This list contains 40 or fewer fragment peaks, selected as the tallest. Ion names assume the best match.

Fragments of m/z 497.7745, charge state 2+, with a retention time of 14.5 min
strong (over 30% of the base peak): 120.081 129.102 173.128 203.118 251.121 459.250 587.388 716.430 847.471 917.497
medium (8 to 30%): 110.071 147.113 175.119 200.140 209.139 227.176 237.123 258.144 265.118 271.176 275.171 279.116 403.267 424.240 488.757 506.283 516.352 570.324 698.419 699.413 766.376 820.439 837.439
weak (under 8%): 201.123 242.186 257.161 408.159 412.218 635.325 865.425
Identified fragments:
147.113 → y1
275.171 → y2
403.267 → y3
516.352 → y4
587.388 → y5
716.430 → y6
847.471 → y7
424.240 → y7(2+)
279.116 → b2
408.159 → b3
129.102 → y1-18
257.161 → y2-18
258.144 → y2-17
698.419 → y6-18
251.121 → a2
242.186 → int. LK
120.081 → immonium F
Candidate peptides: {"FMEALKQK": "99%"}
Mods: none
Formula: C45H75N11O12S
Monoisotopic mass: 993.5317 Da
Intensity explained: 56%
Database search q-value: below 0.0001
Taxon: Akkermansia muciniphila

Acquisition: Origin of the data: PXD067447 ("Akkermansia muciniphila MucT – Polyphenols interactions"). The sample was taken from Akkermansia muciniphila ATCC BAA-835. Sample details: strain: MucT (ATCC BAA-835); material: cells; medium: basal medium; treatment: vehicle control; time: 21 h. Protease used: trypsin. How were the spectra acquired? On Orbitrap Exploris 480, using HCD.